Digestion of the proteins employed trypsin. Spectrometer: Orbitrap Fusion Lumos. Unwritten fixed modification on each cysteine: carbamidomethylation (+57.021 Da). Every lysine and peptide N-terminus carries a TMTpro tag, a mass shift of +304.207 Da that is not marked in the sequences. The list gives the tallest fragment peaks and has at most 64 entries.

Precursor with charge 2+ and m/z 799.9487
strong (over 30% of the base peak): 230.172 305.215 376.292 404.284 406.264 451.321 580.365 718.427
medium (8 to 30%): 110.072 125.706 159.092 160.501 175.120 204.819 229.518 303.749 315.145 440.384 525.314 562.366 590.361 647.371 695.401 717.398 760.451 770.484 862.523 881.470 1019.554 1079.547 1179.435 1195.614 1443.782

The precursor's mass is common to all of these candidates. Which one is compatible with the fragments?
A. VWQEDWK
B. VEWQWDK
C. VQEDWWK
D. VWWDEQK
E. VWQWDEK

E fits best. Compare the matched b and y ions: 6 for A, 3 for B, 3 for C, 4 for D and 8 for E.

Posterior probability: 99%
Assignments: imm. W 159.092, whole tag 305.215, WQ internal 315.145, a1 376.292, b1 404.284, y1 451.321, a2 562.366, y2 580.365, b2 590.361, y3 695.401, b3 718.427, y4 881.470, y6 1195.614